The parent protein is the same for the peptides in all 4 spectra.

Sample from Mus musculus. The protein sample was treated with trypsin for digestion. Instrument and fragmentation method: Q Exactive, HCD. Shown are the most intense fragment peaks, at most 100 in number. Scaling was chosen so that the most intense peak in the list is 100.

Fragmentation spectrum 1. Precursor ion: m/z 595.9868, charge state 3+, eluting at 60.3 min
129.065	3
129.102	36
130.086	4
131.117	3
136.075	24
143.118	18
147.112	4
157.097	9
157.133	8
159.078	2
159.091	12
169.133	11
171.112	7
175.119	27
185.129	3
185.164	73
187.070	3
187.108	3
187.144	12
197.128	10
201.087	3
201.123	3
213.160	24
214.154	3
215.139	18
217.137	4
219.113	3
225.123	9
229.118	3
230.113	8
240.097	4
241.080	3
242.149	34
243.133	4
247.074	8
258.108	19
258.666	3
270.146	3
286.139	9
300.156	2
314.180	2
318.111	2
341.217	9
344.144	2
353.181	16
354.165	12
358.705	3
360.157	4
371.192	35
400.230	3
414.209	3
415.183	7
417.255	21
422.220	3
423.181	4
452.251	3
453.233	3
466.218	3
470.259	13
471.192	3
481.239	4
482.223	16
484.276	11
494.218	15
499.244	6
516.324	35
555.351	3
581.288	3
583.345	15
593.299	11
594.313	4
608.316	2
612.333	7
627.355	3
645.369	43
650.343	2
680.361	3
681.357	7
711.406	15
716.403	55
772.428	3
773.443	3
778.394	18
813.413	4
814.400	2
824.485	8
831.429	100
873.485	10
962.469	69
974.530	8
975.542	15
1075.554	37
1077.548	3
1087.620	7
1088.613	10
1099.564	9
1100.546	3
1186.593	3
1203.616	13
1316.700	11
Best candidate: VLQELQLMDAEVK(+114.04)R
Probability: 99%
Peak identities:
175.119  y1
185.164  a2
187.070  int(DA)
201.087  int(AE)
201.123  int(EV-CO)
213.160  b2
214.154  int(LQ-CO)
215.139  int(EL-CO)
225.123  int(EL-H2O)
229.118  int(EV)
230.113  int(QE-CO)
240.097  int(QE-H2O)
242.149  int(LQ)
243.133  int(EL)
247.074  int(MD)
258.108  int(QE)
258.666  y3^2
300.156  int(AEV)
314.180  y4-H2O^2
318.111  int(MDA)
341.217  b3
353.181  int(LQE-H2O)
358.705  y5^2
360.157  int(LMD)
371.192  int(LQE)
400.230  y2-NH3
415.183  int(DAEV)
417.255  y2
452.251  b4-H2O
453.233  b4-NH3
470.259  b4
484.276  int(LQEL)
516.324  y3
555.351  a5
583.345  b5
593.299  y9-H2O^2
627.355  y4-H2O
645.369  y4
650.343  y10-NH3^2
711.406  b6
716.403  y5
778.394  y12-H2O^2
813.413  y6-H2O
814.400  y6-NH3
824.485  b7
831.429  y6
962.469  y7
1075.554  y8
1186.593  y9-NH3
1203.616  y9
1316.700  y10

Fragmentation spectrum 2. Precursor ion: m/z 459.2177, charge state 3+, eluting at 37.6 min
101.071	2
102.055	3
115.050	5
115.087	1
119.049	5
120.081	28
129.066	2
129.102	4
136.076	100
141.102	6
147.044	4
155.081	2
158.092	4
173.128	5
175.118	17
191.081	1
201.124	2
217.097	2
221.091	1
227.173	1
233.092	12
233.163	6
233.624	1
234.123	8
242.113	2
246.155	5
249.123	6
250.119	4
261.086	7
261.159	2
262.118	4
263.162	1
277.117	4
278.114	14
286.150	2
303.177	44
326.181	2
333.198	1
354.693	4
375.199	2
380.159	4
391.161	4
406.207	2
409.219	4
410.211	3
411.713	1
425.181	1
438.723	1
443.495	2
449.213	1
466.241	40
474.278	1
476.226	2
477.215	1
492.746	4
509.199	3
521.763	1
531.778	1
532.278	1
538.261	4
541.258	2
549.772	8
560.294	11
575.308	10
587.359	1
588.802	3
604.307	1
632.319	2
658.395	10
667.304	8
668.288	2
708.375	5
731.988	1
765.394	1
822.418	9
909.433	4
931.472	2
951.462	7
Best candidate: YNFENK(+114.04)YGAR
Probability: 99%
Peak identities:
101.071  int(GA-CO)
102.055  imm(E)
120.081  imm(F)
129.066  int(GA)
136.076  imm(Y)
158.092  y1-NH3
175.118  y1
221.091  int(YG)
233.624  y4^2
234.123  int(NF-CO)
246.155  y2
249.123  int(FE-CO)
250.119  a2
261.086  b2-NH3
262.118  int(NF)
277.117  int(FE)
278.114  b2
286.150  y3-NH3
303.177  y3
354.693  y5^2
391.161  int(NFE)
406.207  int(K(+114.04)Y)
411.713  y6^2
425.181  b3
449.213  y4-NH3
466.241  y4
541.258  y8-NH3^2
549.772  y8^2
708.375  y5
822.418  y6
951.462  y7

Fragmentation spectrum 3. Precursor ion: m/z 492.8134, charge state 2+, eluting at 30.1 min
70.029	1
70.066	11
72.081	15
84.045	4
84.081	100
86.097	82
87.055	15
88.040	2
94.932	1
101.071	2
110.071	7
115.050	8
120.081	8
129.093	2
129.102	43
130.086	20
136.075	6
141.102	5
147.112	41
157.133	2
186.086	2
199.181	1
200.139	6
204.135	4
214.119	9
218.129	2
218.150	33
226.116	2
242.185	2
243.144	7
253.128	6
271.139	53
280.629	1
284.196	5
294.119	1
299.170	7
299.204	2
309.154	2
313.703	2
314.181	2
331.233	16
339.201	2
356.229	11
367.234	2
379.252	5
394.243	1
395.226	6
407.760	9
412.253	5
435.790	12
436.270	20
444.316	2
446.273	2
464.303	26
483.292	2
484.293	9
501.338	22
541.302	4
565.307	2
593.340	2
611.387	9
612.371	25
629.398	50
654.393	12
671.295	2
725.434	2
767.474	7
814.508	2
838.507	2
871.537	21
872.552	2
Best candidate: LK(+114.04)QGLLAK
Probability: 99%
Peak identities:
84.045  imm(Q-NH3)
84.081  imm(K-NH3)
86.097  imm(L/I)
101.071  imm(Q)
129.102  y1-H2O
130.086  y1-NH3
147.112  y1
186.086  int(QG)
200.139  y2-H2O
218.150  y2
284.196  int(GLL)
299.170  int(QGL)
331.233  y3
339.201  b2-NH3
356.229  b2
412.253  int(QGLL)
436.270  y7^2
444.316  y4
484.293  b3
501.338  y5
541.302  b4
612.371  y6-NH3
629.398  y6
654.393  b5
767.474  b6
838.507  b7
871.537  y7

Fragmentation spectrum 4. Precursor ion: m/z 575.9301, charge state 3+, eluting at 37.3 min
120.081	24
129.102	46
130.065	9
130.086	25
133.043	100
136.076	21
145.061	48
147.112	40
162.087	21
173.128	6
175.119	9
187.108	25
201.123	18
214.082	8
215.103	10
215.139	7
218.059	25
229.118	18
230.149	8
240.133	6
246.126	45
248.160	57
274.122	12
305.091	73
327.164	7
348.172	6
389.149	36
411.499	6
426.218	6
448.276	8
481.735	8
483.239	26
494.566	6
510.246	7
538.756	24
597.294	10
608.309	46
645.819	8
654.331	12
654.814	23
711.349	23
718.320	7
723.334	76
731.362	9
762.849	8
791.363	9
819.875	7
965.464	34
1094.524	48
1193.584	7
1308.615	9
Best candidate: SGC(+57.02)LDVEK(+114.04)DC(+57.02)SITK
Probability: 99%
Peak identities:
129.102  y1-H2O
130.086  y1-NH3
133.043  imm(C(cam))
145.061  b2
147.112  y1
173.128  int(SI-CO)
187.108  int(DV-CO)
201.123  int(SI)
215.103  int(DV)
215.139  int(IT)
218.059  int(GC(+57.02))
229.118  int(LD)
230.149  y2-H2O
246.126  int(C(+57.02)L-CO)
248.160  y2
274.122  int(C(+57.02)L)
305.091  b3
389.149  int(C(+57.02)LD)
448.276  y4
483.239  y7^2
538.756  y8-H2O^2
597.294  y9^2
608.309  y5
654.814  y10^2
711.349  y11^2
723.334  y6
791.363  y12^2
819.875  y13^2
965.464  y7
1094.524  y8
1193.584  y9
1308.615  y10

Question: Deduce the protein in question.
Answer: Protein strawberry notch homolog 2 (Sbno2, Q7TNB8).

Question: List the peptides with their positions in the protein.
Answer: LKQGLLAK (708-715), YNFENKYGAR (889-898), SGCLDVEKDCSITK (948-961), VLQELQLMDAEVKR (1212-1225).

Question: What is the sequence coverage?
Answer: Coverage: 46 of 1349 residues, 3%.